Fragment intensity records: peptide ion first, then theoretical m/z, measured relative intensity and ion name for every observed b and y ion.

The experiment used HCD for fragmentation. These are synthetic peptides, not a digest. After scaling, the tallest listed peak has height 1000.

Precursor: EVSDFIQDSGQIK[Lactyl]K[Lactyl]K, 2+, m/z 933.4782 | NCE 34
• 1175.627 1000 y9
• 347.229 959 y2
• 547.345 714 y3
• 1047.568 518 y8
• 932.541 404 y7
• 229.118 336 b2
• 147.113 279 y1
• 431.177 241 b4
• 845.509 225 y6
• 660.429 223 y4
• 588.317 220 y9^2
• 578.246 164 b5
• 1435.779 113 y11
• 316.150 100 b3

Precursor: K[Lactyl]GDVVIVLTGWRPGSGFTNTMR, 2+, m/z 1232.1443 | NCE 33
• 1046.062 1000 y19^2
• 175.119 470 y1
• 1067.494 439 y10
• 373.172 435 b3
• 472.240 328 b4
• 571.309 235 b5
• 1396.795 188 b12
• 684.393 171 b6
• 1103.576 128 y20^2
• 258.145 101 b2
• 783.461 78 b7

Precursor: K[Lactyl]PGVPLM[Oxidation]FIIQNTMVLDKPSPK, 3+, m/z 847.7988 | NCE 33
• 244.166 1000 y2
• 147.113 597 y1
• 428.250 258 y4
• 355.198 199 b3
• 1184.675 174 b10
• 671.372 165 y6
• 784.456 119 y7
• 454.266 88 b4
• 958.507 84 b8

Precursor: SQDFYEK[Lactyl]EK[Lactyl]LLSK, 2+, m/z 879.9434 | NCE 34
• 216.098 1000 b2
• 331.125 916 b3
• 234.145 802 y2
• 147.113 737 y1
• 347.229 484 y3
• 772.398 484 y11^2
• 1118.630 463 y8
• 660.429 417 y5
• 1543.789 391 y11
• 460.313 377 y4
• 1281.694 352 y9
• 806.891 302 b12^2
• 650.291 218 b9^2

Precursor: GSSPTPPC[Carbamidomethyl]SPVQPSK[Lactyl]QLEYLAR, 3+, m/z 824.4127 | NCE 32
• 1276.690 1000 y10
• 638.848 735 y10^2
• 175.119 548 y1
• 764.430 414 y6
• 892.489 324 y7
• 651.346 261 y5
• 1179.637 223 y9
• 430.193 215 b5
• 800.938 194 y13^2
• 359.240 184 y3
• 246.156 162 y2
• 1092.605 144 y8
• 1164.089 126 y20^2
• 854.404 122 b16^2
• 871.361 107 b9
• 527.246 105 b6
• 522.303 69 y4
• 145.061 61 b2
• 326.177 48 y5^2
• 329.146 44 b4
• 624.299 43 b7
• 1600.869 32 y13
• 1067.483 18 b11

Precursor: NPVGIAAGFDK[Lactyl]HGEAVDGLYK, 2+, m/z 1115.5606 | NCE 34
• 368.193 1000 b4
• 311.171 844 b3
• 951.478 813 y9
• 480.282 614 y4
• 1749.844 611 y16
• 1678.807 553 y15
• 1750.839 544 b17
• 310.176 500 y2
• 212.103 493 b2
• 147.113 483 y1
• 552.314 440 b6
• 1607.770 433 y14
• 481.277 409 b5
• 1088.537 387 y10
• 1288.653 372 y11
• 595.309 328 y5
• 1403.680 319 y12
• 1919.950 271 y18
• 1920.945 238 b19
• 1058.539 217 y20^2
• 623.351 195 b7
• 960.976 188 b19^2
• 960.479 140 y18^2

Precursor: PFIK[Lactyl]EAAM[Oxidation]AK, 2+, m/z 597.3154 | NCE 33
• 245.128 1000 b2
• 836.418 499 y7
• 636.302 321 y6
• 949.502 317 y8
• 507.260 264 y5
• 147.113 193 y1
• 1096.571 181 y9
• 358.213 151 b3
• 218.150 126 y2
• 365.185 122 y3
• 758.408 109 b6
• 475.255 94 y8^2
• 558.329 91 b4
• 829.445 85 b7
• 418.713 63 y7^2
• 687.371 50 b5
• 548.789 30 y9^2

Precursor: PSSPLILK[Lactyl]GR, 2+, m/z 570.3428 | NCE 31
• 232.140 1000 y2
• 868.561 557 y7
• 175.119 505 y1
• 185.092 376 b2
• 545.341 261 y4
• 658.425 234 y5
• 1042.625 214 y9
• 432.257 192 y3
• 434.784 147 y7^2
• 955.594 130 y8
• 272.124 120 b3
• 771.509 109 y6
• 369.177 86 b4
• 482.261 62 b5
• 595.345 18 b6
• 478.300 17 y8^2
• 521.816 6 y9^2

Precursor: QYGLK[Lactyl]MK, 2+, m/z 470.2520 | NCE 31
• 648.375 1000 y5
• 478.269 938 y3
• 278.153 512 y2
• 147.113 453 y1
• 462.235 194 b4
• 591.353 141 y4
• 811.438 132 y6
• 296.180 48 y4^2
• 324.691 45 y5^2
• 406.223 40 y6^2
• 793.391 35 b6
• 292.129 35 b2
• 349.151 31 b3
• 662.351 22 b5
• 331.679 3 b5^2